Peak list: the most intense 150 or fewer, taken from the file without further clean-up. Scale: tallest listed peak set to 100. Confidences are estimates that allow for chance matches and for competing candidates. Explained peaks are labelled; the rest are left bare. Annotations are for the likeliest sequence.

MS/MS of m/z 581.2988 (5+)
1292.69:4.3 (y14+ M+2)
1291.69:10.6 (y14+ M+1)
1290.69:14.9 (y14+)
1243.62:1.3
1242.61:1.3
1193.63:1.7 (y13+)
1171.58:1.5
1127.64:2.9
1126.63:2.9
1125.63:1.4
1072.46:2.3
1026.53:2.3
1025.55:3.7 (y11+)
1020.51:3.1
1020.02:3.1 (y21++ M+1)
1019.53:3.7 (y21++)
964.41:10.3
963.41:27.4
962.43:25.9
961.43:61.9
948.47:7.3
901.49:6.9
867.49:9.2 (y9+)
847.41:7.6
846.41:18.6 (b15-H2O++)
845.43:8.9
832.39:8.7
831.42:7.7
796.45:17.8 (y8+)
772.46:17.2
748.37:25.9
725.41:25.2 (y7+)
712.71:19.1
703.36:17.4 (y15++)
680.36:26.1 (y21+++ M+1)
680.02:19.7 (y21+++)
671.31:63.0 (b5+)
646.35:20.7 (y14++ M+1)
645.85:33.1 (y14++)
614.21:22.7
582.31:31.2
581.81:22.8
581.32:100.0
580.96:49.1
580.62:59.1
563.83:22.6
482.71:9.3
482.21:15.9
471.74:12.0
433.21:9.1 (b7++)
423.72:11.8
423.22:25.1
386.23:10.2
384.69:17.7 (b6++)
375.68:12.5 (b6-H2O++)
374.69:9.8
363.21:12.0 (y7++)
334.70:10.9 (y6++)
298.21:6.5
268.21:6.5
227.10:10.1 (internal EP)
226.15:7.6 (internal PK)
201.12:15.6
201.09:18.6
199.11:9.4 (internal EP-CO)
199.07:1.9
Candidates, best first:
1) QRQEEPPPGPQRPDPPASAAAGPGNPKR	0.90
PTMs: none
Formula: C123H196N42O40
Theoretical neutral mass: 2901.4594 Da
Error: -0.6 ppm
Explained intensity: 35%
Cleavages seen: 11 of 27
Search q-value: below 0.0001
Residues whose order the peaks leave open: Q1-E5, P8-P13, P16-A17, S18-A19, P23-R28

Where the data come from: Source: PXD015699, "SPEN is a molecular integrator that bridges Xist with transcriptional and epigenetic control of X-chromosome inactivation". The biological source of the sample is Mus musculus. Sample conditions: material: nuclear extract; extract: GFP-trap immunoprecipitate. The protein sample was treated with trypsin for digestion. Note that the data were acquired on Q Exactive HF-X with HCD fragmentation.